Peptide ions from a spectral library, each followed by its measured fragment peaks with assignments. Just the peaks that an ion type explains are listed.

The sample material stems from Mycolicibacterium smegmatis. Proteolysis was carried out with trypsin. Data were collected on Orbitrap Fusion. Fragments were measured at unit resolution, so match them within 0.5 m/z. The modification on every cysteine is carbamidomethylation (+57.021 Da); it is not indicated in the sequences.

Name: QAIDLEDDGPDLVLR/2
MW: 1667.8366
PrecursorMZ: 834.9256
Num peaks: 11
175.13 86 y1
200.14 73 b2
296.10 49 b3-NH3
387.29 35 y3
500.29 81 y4
769.40 100 y7
884.57 37 y8
999.48 89 y9
1128.64 49 y10
1241.67 36 y11
1356.68 53 y12
Chance of being right: 0.99

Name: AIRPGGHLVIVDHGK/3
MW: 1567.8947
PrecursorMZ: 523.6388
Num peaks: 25
129.15 18 y1-H2O
147.11 8 y1
157.10 6 a2
185.12 9 b2
204.20 16 y2
341.21 36 y3 or b3
345.32 100 b7 2+
401.83 49 b8 2+
451.48 29 b9 2+
456.22 11 y4
552.33 25 b6
553.35 7 b6 iso1
555.27 17 y5
615.10 12 b12 2+ or y12 2+
650.33 6 y6-H2O
661.36 10 a7
668.38 25 y6
669.39 9 y6 iso1
689.44 52 b7
690.41 16 b7 iso1
767.44 21 y7
768.41 9 y7 iso1
802.46 6 b8
880.47 6 y8
901.52 3 b9
Chance of being right: 0.99